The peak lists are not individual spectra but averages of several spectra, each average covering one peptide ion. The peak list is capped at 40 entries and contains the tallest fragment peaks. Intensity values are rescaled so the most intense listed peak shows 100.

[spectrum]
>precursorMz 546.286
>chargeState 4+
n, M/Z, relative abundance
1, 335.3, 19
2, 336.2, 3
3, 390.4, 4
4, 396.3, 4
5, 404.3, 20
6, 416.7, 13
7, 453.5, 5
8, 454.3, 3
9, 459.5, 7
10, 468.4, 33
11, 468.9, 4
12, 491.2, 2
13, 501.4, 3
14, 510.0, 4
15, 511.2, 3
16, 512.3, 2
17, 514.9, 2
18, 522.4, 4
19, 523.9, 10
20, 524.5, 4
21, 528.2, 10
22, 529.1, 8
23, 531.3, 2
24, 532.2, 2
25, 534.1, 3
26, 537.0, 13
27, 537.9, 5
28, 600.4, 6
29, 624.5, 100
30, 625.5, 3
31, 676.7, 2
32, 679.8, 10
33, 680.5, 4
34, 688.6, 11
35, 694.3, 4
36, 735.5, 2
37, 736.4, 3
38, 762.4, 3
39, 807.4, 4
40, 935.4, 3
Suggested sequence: THGMLPGLQPYSHYVLNVR, 0.90
PTMs: none
Bond coverage: 5 of 18
Protein: Neuronal cell adhesion molecule (Nrcam, P97686)
Location: 911-929
Ion assignments:
| m/z | ion |
|---|---|
| 404.3 | b8++ |
| 416.7 | y10+++ |
| 468.4 | b9++ |
| 501.4 | y4 |
| 528.2 | b14+++ |
| 600.4 | y5 |
| 624.5 | y10++ |
| 679.8 | y11-NH3++ or y11-H2O++ |
| 688.6 | y11++ |
| 694.3 | b7 |
| 807.4 | b8 |
| 935.4 | b9 |

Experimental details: Derived from Rattus norvegicus. Fragmentation type: CID. Low-resolution MS/MS; allow 0.5 m/z on fragment masses.